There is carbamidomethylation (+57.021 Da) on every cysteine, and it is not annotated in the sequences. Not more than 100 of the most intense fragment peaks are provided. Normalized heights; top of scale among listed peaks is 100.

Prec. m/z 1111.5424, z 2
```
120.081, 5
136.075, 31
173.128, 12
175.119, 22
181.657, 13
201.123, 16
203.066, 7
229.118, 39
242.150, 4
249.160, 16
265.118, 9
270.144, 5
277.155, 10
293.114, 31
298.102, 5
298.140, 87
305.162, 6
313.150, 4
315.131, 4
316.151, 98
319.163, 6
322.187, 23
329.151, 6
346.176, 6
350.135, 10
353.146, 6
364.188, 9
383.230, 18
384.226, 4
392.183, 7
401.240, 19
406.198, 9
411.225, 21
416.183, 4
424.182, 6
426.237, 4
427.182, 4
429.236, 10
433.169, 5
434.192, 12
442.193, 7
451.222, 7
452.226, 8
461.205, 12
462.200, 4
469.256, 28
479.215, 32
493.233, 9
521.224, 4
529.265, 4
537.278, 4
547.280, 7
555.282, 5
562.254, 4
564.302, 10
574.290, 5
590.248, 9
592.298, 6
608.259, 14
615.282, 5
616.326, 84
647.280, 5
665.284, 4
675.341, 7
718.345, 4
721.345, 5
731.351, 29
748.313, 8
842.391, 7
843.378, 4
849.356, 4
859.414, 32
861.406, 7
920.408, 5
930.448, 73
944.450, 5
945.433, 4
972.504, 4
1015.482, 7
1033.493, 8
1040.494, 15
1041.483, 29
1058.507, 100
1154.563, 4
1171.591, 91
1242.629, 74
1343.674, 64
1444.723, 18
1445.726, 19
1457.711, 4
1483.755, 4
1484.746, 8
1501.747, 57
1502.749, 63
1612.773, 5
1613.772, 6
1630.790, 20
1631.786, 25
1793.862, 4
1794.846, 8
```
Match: IDSLYEGTTAIQAQDFFFR, 99%
Elemental formula: C102H148N24O32
Precursor error: +0.5 ppm
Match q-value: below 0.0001
Protein match: Broad-specificity linear acyl-CoA dehydrogenase FadE5 (fadE5, O53666)
Taxon: Mycobacterium tuberculosis
Ion assignments: 120.081 -> immonium F; 136.075 -> immonium Y; 175.119 -> y_1; 201.123 -> a_2; 203.066 -> internal DS; 229.118 -> b_2; 242.150 -> internal IQ; 249.160 -> internal LY-CO; 265.118 -> internal YE-CO; 277.155 -> internal LY; 293.114 -> internal YE; 298.140 -> b_3-H2O; 305.162 -> y_2-NH3; 315.131 -> internal AQD; 316.151 -> b_3; 322.187 -> y_2; 346.176 -> internal SLY-H2O; 350.135 -> internal YEG; 364.188 -> internal SLY; 384.226 -> internal AIQA; 401.240 -> a_4; 406.198 -> internal LYE; 411.225 -> b_4-H2O; 429.236 -> b_4; 452.226 -> y_3-NH3; 462.200 -> internal AQDF; 469.256 -> y_3; 479.215 -> internal DSLY; 493.233 -> internal SLYE; 564.302 -> a_5; 574.290 -> b_5-H2O; 592.298 -> b_5; 616.326 -> y_4; 721.345 -> b_6; 731.351 -> y_5; 842.391 -> y_6-NH3; 859.414 -> y_6; 861.406 -> b_8-H2O; 930.448 -> y_7; 1033.493 -> b_10-H2O; 1040.494 -> y_8-H2O; 1041.483 -> y_8-NH3; 1058.507 -> y_8; 1154.563 -> y_9-NH3; 1171.591 -> y_9; 1242.629 -> y_10; 1343.674 -> y_11; 1444.723 -> y_12; 1445.726 -> y_12 isotope; 1501.747 -> y_13; 1502.749 -> y_13 isotope; 1612.773 -> y_14-H2O; 1613.772 -> y_14-NH3; 1630.790 -> y_14; 1631.786 -> y_14 isotope; 1793.862 -> y_15

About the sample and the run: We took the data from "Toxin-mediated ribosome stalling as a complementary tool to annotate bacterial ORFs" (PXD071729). Biological source: Mycobacterium tuberculosis H37Rv. Peptides were produced with trypsin as the protease. Data were collected on Orbitrap Eclipse.